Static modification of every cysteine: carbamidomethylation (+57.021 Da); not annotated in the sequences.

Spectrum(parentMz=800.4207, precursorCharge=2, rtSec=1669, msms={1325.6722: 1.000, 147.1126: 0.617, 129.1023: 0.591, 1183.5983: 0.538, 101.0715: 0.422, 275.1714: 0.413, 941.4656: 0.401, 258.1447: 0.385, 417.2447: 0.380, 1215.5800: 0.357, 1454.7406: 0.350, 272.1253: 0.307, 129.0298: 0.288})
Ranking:
1. [Carbamyl]-TVSPDRLELEAAQK	35%
Precursor neutral mass: 1598.827 Da
Fragment annotation:
ion	m/z
b12	1325.6722
y1	147.1126
y1-H2O	129.1023
b10	1183.5983
Q immonium	101.0715
y2	275.1714
b8	941.4656
y2-NH3	258.1447
y4	417.2447
int EAA	272.1253

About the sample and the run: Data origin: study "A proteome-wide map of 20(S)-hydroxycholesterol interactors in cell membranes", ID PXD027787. Organism(s): Mus musculus. Sample conditions: strain: NIH3T3; material: cell lysate; extract: biotinylated 20(S)-hydroxycholesterol probe pulldown. Enzymatic digestion was performed using trypsin. The spectra were recorded with HCD fragmentation.